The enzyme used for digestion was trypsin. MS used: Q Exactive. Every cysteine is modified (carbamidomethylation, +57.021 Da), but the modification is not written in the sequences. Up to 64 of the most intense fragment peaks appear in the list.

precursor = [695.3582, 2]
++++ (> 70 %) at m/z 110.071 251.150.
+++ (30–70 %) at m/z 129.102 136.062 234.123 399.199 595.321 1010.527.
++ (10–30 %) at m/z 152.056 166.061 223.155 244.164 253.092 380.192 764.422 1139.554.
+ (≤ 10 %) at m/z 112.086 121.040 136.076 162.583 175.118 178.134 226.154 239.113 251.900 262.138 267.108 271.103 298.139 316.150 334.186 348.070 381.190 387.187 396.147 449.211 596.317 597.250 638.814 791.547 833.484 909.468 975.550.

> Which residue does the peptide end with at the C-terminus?
Lysine, i.e. K.

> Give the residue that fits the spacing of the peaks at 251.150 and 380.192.
Subtraction gives 129.042, which matches the residue mass of glutamate (E) (129.043).

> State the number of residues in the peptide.
Peptide length = 13 residues.

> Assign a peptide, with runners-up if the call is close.
LHETGGSIPVHDK
Estimated confidence: confident

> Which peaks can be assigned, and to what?
262.138	y2
399.199	y3
595.321	y5
909.468	y9
1010.527	y10
1139.554	y11
638.814	y12^2+
251.150	b2
380.192	b3
129.102	y1-H2O
381.190	y3-H2O
223.155	a2
239.113	internal-HE-CO
253.092	internal-HD
267.108	internal-HE
334.186	internal-PVH
449.211	internal-PVHD
110.071	imm. H

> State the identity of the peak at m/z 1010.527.
m/z 1010.527 is identified as y10, representing the last 10 residues (TGGSIPVHDK), charge 1+.

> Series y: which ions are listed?
y2, y3, y5, y9, y10, y11 and y12.